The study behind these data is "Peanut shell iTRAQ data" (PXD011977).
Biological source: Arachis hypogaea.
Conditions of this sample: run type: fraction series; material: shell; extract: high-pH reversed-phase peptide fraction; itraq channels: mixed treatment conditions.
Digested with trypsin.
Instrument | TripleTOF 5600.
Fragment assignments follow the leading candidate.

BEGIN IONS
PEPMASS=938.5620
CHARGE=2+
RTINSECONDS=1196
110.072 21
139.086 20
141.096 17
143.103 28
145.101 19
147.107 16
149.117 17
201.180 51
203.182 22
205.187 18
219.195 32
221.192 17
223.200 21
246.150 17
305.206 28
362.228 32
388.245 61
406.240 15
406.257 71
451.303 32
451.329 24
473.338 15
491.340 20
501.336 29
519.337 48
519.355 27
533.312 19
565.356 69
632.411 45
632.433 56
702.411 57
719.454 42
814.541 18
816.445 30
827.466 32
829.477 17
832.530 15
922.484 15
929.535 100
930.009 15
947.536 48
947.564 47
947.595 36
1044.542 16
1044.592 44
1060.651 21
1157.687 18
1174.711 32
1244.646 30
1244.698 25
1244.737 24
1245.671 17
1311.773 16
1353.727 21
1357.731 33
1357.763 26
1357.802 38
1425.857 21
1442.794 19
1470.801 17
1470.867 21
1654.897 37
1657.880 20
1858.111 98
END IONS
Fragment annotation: 565.356 = y(2) +NK(itraq8), 702.411 = y(3) +H, 816.445 = y(4) +N, 929.535 = y(5) +L, 1044.592 = y(6) +D, 1244.698 = y(8) +SL, 1357.763 = y(9) +I, 1470.867 = y(10) +I, 406.257 = b(1) +(itraq8)-T, 519.337 = b(2) +I, 632.433 = b(3) +I, 719.454 = b(4) +S, 832.530 = b(5) +L, 947.564 = b(6) +D, 1060.651 = b(7) +L, 1174.711 = b(8) +N, 1311.773 = b(9) +H, 501.336 = b(2)-H2O, 814.541 = b(5)-H2O, 1157.687 = b(8)-NH3, 491.340 = a(2), 110.072 = imm. H
Assignment: (itraq8)-TIISLDLNHNK(itraq8), probability 99%
Formula: C69[13C]14H142N22[15N]2O24
Calculated mass: 1875.1039 Da
Error: +2.9 ppm
Explained intensity: 42%
Backbone bonds with an ion: 9 of 10
Protein: Leucine-rich repeat-containing N-terminal plant-type domain-containing protein (Ahy_A06g026677, A0A445CLA4)
Residues: 266-276
Observed mass: 1875.109 Da